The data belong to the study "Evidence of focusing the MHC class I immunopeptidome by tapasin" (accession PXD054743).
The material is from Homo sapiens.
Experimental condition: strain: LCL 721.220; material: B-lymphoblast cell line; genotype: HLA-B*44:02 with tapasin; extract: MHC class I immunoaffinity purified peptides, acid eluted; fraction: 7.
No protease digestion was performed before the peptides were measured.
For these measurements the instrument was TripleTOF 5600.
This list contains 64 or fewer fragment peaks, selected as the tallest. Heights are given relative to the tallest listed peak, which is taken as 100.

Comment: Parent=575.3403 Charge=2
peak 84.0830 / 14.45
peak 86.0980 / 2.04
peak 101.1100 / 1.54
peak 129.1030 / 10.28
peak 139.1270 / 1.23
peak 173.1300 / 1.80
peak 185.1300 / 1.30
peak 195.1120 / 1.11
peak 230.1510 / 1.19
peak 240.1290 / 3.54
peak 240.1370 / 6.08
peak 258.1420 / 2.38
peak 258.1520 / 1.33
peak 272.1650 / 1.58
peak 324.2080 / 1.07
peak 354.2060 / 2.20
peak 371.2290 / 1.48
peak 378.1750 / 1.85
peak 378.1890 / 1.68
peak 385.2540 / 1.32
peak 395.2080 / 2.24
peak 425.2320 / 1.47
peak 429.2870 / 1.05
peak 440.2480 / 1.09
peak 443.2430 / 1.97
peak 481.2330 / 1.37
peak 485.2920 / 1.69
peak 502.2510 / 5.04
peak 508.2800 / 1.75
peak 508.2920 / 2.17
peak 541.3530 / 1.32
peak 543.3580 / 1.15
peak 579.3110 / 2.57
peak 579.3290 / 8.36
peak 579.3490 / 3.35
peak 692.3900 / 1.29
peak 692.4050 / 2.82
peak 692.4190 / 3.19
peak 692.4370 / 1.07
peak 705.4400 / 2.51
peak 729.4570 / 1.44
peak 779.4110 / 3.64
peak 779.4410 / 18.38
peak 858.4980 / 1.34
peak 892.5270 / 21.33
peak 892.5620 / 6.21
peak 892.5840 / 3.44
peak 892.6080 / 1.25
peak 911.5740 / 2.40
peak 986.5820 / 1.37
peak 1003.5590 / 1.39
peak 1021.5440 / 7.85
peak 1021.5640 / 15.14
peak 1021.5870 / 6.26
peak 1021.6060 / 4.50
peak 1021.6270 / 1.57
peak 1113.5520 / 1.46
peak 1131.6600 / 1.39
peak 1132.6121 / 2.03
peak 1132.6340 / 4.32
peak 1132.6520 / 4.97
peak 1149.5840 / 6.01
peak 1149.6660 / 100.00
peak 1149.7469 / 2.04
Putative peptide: KELSIAIRGY - confident
Share of listed intensity explained: 59%
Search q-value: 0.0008
Source protein: DNA-dependent protein kinase catalytic subunit (PRKDC, P78527)
Observed mass: 1148.666 Da
Order not fixed by the main ion series: G9-Y10
Annotation:
395.2080  y3
508.2920  y4
579.3290  y5
692.4050  y6
779.4410  y7
892.5270  y8
1021.5640  y9
258.1420  b2
371.2290  b3
911.5740  b8
378.1750  y3-NH3
1003.5590  y9-H2O
240.1370  b2-H2O
354.2060  b3-NH3
440.2480  b4-H2O
230.1510  a2
1149.6660  precursor
86.0980  Imm-L/I